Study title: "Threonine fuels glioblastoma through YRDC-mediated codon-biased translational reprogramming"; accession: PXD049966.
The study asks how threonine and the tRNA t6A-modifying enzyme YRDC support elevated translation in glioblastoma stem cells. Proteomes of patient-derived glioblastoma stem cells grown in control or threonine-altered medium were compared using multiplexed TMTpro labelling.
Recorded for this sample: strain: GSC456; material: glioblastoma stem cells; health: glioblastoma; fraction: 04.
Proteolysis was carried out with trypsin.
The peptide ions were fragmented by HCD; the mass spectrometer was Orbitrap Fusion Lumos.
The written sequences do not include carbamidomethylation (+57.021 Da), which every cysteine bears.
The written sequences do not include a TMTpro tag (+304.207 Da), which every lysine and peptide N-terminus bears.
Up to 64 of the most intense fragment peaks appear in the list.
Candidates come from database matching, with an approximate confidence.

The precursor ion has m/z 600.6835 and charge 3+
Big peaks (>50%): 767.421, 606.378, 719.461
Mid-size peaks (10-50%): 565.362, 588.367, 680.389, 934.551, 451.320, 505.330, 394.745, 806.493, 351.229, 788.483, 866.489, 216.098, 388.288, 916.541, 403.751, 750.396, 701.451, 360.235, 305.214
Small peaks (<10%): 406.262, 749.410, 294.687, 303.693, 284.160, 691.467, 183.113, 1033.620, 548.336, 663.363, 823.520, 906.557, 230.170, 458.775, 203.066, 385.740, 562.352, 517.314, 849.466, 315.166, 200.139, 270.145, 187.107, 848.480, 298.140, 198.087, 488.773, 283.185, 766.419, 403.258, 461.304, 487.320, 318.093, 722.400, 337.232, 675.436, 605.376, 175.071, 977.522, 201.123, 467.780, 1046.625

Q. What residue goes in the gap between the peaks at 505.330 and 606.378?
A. Here the gap is 101.048, a match for threonine (T) with its residue mass of 101.048.

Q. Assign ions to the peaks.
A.
ion	m/z
internal-SD-CO	175.071
internal-VT-H2O	183.113
internal-VS	187.107
internal-SQ-H2O	198.087
internal-VT	201.123
internal-SD	203.066
internal-SQ	216.098
y2^2	283.185
tag ion	305.214
internal-SQV	315.166
b1	406.262
y1	451.320
b2-H2O	487.320
y6-H2O^2	488.773
b2	505.330
y2-NH3	548.336
y2	565.362
b3-H2O	588.367
b3	606.378
y3-NH3	663.363
y3	680.389
a4	691.467
b4-H2O	701.451
b4	719.461
y4-H2O	749.410
y4-NH3	750.396
y4	767.421
b5-H2O	788.483
b5	806.493
y5-H2O	848.480
y5-NH3	849.466
y5	866.489
a6	906.557
b6-H2O	916.541
b6	934.551
y6-NH3	977.522
b7	1033.620

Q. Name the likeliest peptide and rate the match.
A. TVTISQVSDNK
Confidence: firm, 99%

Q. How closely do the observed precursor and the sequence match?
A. m/z (calc) = 600.6835; error = +0.1 ppm.

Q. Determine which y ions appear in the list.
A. y1, y2, y3, y4 and y5.

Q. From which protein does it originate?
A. SH3 domain-containing kinase-binding protein 1 (SH3KBP1, Q96B97), residues 536 to 546.